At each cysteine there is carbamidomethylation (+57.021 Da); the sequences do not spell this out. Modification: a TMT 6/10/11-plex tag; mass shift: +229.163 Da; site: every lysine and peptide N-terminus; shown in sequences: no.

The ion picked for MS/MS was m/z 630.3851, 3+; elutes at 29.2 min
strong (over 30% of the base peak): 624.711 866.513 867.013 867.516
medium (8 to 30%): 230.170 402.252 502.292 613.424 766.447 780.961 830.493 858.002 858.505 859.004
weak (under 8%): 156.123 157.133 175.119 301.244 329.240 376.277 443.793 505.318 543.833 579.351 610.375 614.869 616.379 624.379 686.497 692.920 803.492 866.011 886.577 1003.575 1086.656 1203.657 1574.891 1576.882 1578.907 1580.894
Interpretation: VKAEAEAAREK, probability 0.99
PTMs: only the fixed ones
Formula: C74[13C]12H148N19[15N]3O24
Mass error: -0.8 ppm
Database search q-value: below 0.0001
Protein: Plectin (PLEC, Q15149)
Protein positions: 1658-1668
Observed mass: 1888.133 Da
Stretches of unproven order: A3-E4, A5-E6
Peak annotations: 376.277 -> y1; 505.318 -> y2; 803.492 -> y5; 402.252 -> y5^2+; 1003.575 -> y7; 502.292 -> y7^2+; 1203.657 -> y9; 780.961 -> y10^2+; 329.240 -> b1; 686.497 -> b2; 886.577 -> b4; 443.793 -> b4^2+; 1086.656 -> b6; 543.833 -> b6^2+; 579.351 -> b7^2+; 614.869 -> b8^2+; 692.920 -> b9^2+; 301.244 -> a1; 624.379 -> prec-H2O^3+; 624.711 -> prec-NH3^3+; 230.170 -> whole tag

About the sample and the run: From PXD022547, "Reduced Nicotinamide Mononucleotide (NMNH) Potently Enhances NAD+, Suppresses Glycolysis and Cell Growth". Sample source (organism): Homo sapiens. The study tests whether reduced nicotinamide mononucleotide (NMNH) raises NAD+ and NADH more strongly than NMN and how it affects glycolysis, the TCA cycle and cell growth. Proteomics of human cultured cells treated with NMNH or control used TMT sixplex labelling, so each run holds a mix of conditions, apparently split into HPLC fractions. The sample: material: cultured cells. Protease for the digest: trypsin. Setup: Orbitrap Fusion Lumos, HCD.